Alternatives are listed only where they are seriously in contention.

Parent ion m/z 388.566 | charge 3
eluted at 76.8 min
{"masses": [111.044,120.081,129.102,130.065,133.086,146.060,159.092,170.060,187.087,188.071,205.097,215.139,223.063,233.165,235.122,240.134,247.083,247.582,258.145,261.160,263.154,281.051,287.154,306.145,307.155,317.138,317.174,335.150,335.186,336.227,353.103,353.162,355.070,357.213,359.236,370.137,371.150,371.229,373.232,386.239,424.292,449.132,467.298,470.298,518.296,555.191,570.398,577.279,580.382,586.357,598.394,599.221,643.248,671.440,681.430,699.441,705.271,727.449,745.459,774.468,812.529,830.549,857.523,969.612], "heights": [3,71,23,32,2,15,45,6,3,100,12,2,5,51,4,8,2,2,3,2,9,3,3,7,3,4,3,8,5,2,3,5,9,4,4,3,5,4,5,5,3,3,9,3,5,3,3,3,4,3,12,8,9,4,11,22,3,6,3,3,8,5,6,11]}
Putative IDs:
#1 FIKEKVLTW - 99%
Calculated mass: 1162.6750 Da | Matched intensity: 36% | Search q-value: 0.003 | Protein: Collagen alpha-1(XII) chain (COL12A1, Q99715) | Residues: 2409-2417 | Protein's organism: Homo sapiens | Observed mass: 1162.676 Da
Explained peaks: 120.081 imm. F, 159.092 imm. W, 187.087 y1-H2O, 205.097 y1, 233.165 a2, 261.160 b2, 306.145 y2, 357.213 int. EKV, 371.229 int. IKE, 373.232 b6++, 386.239 int. KEK, 470.298 int. EKVL, 518.296 b4, 727.449 b6-H2O, 745.459 b6

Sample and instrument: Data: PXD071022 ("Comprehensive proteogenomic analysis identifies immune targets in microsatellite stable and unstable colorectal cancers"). Organism: Homo sapiens. The sample: material: primary tumor tissue (large intestine); clinical group: colorectal adenocarcinoma; extract: HLA class I peptides (W6/32 immunoprecipitation). Enzyme field: none; sample not digested. Instrument = Orbitrap Ascend.